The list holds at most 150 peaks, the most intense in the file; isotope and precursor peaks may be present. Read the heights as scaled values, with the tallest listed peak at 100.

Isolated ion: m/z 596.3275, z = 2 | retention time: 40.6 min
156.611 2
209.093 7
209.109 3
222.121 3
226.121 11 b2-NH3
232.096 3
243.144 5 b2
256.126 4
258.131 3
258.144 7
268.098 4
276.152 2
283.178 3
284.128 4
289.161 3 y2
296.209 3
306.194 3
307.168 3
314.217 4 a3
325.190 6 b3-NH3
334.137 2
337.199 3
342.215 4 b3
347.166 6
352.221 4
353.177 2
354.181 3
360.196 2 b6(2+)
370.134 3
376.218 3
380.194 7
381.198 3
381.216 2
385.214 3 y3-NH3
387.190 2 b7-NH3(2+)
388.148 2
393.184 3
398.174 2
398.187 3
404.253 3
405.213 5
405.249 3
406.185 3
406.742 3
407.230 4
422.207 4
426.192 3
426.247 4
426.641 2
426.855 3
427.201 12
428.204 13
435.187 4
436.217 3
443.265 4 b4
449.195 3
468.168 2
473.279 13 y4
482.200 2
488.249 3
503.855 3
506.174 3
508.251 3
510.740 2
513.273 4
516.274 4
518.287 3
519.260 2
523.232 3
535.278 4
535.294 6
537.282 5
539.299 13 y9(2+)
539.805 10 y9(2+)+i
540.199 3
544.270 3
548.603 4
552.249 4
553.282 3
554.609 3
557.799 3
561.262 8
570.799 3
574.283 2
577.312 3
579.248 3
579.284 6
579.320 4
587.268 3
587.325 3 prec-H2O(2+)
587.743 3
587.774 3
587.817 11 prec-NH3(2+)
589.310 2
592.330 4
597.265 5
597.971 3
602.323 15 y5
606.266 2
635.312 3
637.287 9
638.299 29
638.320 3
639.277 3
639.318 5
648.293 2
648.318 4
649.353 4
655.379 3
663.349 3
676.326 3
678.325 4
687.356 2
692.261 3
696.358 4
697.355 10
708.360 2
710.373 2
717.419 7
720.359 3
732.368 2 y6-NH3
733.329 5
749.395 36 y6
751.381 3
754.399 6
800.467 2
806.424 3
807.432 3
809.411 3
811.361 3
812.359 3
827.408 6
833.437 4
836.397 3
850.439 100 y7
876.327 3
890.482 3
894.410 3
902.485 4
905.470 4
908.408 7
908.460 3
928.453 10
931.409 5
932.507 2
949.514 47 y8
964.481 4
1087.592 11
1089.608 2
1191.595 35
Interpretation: NKVTFEAINR
Chance of being right: 0.99
Also possible: none
Mods: none
Molecular formula: C52H86N16O16
Monoisotopic mass: 1190.6408 Da
Precursor mass error: -0.3 ppm
Bonds covered: 7 of 9
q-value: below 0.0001
Organism: Schizosaccharomyces pombe
Probably mixed in: VVSPYSAEDAR/2 at m/z 597.29, with y5 (561.262); y6 (648.293); y7 (811.361); y8 (908.408)

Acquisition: Organism(s): Schizosaccharomyces pombe 927. Recorded for this sample: material: mitochondria; extract: anti-cMyc immunoprecipitate. Cleaved with trypsin. Spectra were acquired on timsTOF Pro.